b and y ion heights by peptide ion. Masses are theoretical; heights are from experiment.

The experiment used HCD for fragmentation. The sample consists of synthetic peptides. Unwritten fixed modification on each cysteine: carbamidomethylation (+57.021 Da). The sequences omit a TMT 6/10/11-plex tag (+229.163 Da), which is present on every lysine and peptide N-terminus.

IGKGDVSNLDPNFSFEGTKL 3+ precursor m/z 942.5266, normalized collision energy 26
343.254 3 <b1>
465.295 15 <b5 2+>
489.360 2 <y2>
514.829 2 <b6 2+>
558.345 2 <b7 2+>
590.407 1 <y3>
615.366 6 <b8 2+>
647.429 8 <y4>
671.908 9 <b9 2+>
684.872 11 <y10 2+>
729.422 100 <b10 2+>
742.385 1 <y11 2+>
776.472 6 <y5>
777.948 2 <b11 2+>
834.970 6 <b12 2+>
908.504 8 <b13 2+>
923.540 7 <y6>
929.582 1 <b5>
952.020 5 <b14 2+>
1010.572 7 <y7>
1025.554 2 <b15 2+>
1090.075 3 <b16 2+>
1157.640 2 <y8>
1368.736 19 <y10>
1457.836 6 <b10>
1483.763 2 <y11>

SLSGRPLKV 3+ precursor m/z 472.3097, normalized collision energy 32
317.202 5 <b1>
343.244 16 <y4 2+>
365.724 100 <b5 2+>
421.295 1 <y5 2+>
430.286 13 <b2>
449.805 2 <y6 2+>
470.793 2 <b7 2+>
475.344 24 <y2>
493.321 5 <y7 2+>
517.318 14 <b3>
549.863 7 <y8 2+>
574.340 10 <b4>
588.428 8 <y3>
685.481 51 <y4>
730.441 1 <b5>

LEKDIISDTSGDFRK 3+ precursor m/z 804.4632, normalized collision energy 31
266.692 2 <y2 2+>
340.226 100 <y3 2+>
343.254 7 <b1>
376.276 22 <y1>
397.740 2 <y4 2+>
469.766 2 <y6 2+>
472.297 7 <b2>
472.794 26 <b4 2+>
520.290 63 <y7 2+>
529.337 11 <b5 2+>
585.879 13 <b6 2+>
621.320 3 <y9 2+>
629.395 3 <b7 2+>
679.445 19 <y3>
686.908 21 <b8 2+>
734.404 21 <y11 2+>
737.432 3 <b9 2+>
791.917 2 <y12 2+>
794.472 5 <y4>
866.972 14 <b12 2+>
944.582 11 <b4>
1018.557 5 <b14 2+>
1035.068 3 <y14 2+>
1039.573 5 <y7>
1057.666 3 <b5>
1372.809 8 <b8>
1732.937 3 <b12>

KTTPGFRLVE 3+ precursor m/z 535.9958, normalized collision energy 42
148.060 20 <y1>
247.129 14 <y2>
294.218 22 <b1 2+>
344.742 28 <b2 2+>
395.265 56 <b3 2+>
409.232 3 <y7 2+>
472.302 100 <b5 2+>
516.314 6 <y4>
545.837 37 <b6 2+>
587.428 6 <b1>
623.887 3 <b7 2+>
663.382 4 <y5>
680.429 3 <b8 2+>
720.404 12 <y6>
789.523 7 <b3>
817.457 57 <y7>
918.504 8 <y8>
1019.552 17 <y9>

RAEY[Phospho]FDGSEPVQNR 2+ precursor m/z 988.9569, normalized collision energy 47
175.119 90 <y1>
289.162 24 <y2>
386.271 64 <b1>
417.220 18 <y3>
457.308 12 <b2>
516.289 6 <y4>
574.752 14 <b7 2+>
586.351 24 <b3>
613.342 100 <y5>
618.268 4 <b8 2+>
829.416 6 <y7>
886.438 64 <y8>
1091.476 24 <b6>
1148.498 6 <b7>